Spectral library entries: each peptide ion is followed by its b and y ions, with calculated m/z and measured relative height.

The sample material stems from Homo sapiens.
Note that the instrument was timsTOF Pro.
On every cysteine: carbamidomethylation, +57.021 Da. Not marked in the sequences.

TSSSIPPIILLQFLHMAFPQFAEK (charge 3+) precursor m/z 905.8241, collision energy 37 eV
476.235|1000 "b_5"
622.320|209 "y_5"
719.372|709 "y_6"
866.441|200 "y_7"
1068.518|500 "y_9"
1120.619|327 "y_19++"
1177.161|636 "y_20++"
1264.193|800 "y_22++"

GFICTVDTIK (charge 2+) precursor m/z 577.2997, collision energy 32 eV
476.271|209 "y_4"
575.340|325 "y_5"
676.388|203 "y_6"
836.418|1000 "y_7"
949.502|221 "y_8"

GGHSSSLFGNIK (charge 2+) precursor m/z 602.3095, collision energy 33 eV
260.197|553 "y_2"
339.141|432 "b_4"
374.240|856 "y_3"
426.173|750 "b_5"
431.261|636 "y_4"
578.330|515 "y_5"
626.289|811 "b_7"
773.358|356 "b_8"
778.446|705 "y_7"
830.379|583 "b_9"
865.478|750 "y_8"
944.422|833 "b_10"
952.510|1000 "y_9"
1057.506|576 "b_11"
1089.569|508 "y_10"

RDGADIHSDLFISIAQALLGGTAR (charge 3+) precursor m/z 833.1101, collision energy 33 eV
404.225|613 "y_4"
461.247|568 "y_5"
484.215|658 "b_9++"
515.221|826 "b_5"
540.757|1000 "b_10++"
574.331|471 "y_6"
614.291|800 "b_11++"
628.305|297 "b_6"
670.833|522 "b_12++"
687.415|348 "y_7"
714.349|980 "b_13++"
758.452|548 "y_8"
765.364|871 "b_7"
765.954|781 "y_15++"
806.410|219 "b_15++"
870.439|709 "b_16++"
886.510|819 "y_9"
905.958|213 "b_17++"
957.548|522 "y_10"
962.500|826 "b_18++"
1019.042|684 "b_19++"
1047.553|793 "b_20++"
1070.632|645 "y_11"
1080.507|58 "b_10"
1157.664|181 "y_12"
1227.575|516 "b_11"

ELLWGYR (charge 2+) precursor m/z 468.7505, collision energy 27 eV
243.134|372 "b_2"
338.182|530 "y_2"
395.204|396 "y_3"
542.297|646 "b_4"
581.283|1000 "y_4"
694.367|622 "y_5"
807.451|396 "y_6"

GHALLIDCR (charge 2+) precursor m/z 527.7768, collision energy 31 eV
266.125|541 "b_3"
335.150|274 "y_2"
379.209|381 "b_4"
450.177|207 "y_3"
492.293|190 "b_5"
563.261|188 "y_4"
605.377|417 "b_6"
676.345|204 "y_5"
720.404|160 "b_7"
789.429|487 "y_6"
860.466|1000 "y_7"

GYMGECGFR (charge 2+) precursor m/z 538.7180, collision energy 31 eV
379.209|258 "y_3"
409.154|285 "b_4"
539.240|62 "y_4"
668.282|107 "y_5"
725.304|1000 "y_6"
856.344|339 "y_7"

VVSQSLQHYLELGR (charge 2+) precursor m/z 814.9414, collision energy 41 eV
286.176|329 "b_3"
345.224|581 "y_3"
474.267|497 "y_4"
587.351|329 "y_5"
614.351|587 "b_6"
742.409|343 "b_7"
750.414|1000 "y_6"
879.468|399 "b_8"
887.473|329 "y_7"
1015.532|448 "y_8"
1128.616|888 "y_9"
1155.616|581 "b_10"
1215.648|692 "y_10"
1284.658|566 "b_11"
1430.739|657 "y_12"

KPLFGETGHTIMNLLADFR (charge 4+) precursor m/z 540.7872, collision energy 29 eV
322.187|522 "y_2"
437.214|441 "y_3"
508.251|647 "y_4"
621.336|588 "y_5"
656.840|926 "b_12++"
672.372|1000 "b_6"
713.861|860 "b_13++"
770.403|853 "b_14++"
1068.547|412 "b_10"